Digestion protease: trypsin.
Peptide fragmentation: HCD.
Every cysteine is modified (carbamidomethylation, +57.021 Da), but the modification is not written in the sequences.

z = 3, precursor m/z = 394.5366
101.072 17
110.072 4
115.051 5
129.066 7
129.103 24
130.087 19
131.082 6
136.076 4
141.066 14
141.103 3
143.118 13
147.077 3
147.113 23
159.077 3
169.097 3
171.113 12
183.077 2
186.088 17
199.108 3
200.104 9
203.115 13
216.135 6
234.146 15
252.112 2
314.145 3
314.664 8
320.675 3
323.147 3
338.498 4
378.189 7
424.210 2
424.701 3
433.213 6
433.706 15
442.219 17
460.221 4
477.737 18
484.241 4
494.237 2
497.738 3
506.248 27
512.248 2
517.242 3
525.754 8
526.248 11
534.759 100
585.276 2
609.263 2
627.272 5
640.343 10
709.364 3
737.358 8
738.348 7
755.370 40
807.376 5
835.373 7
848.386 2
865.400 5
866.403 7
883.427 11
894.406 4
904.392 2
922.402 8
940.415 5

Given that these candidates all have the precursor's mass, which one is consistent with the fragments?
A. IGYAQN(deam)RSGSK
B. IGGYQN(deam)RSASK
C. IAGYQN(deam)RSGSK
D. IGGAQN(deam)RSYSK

D fits best. The matched b and y ions number 5 for A, 6 for B, 3 for C and 14 for D.

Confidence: 99%
Marked peaks:
101.07  Imm-Q
115.05  int. GG
129.07  int. GA
129.10  y1-18
130.09  y1-17
136.08  Imm-Y
143.12  a2
147.11  y1
171.11  b2
186.09  int. GGA
199.11  y3^2
200.10  int. AQ
216.14  y2-18
234.15  y2
314.15  int. GGAQ
320.68  y5^2
378.19  y6^2
433.21  y7-18^2
433.71  y7-17^2
442.22  y7^2
477.74  y8^2
484.24  y4
494.24  int. RSYS
497.74  y9-17^2
506.25  y9^2
525.75  y10-18^2
526.25  y10-17^2
534.76  y10^2
640.34  y5
737.36  y6-18
738.35  y6-17
755.37  y6
866.40  y7-17
883.43  y7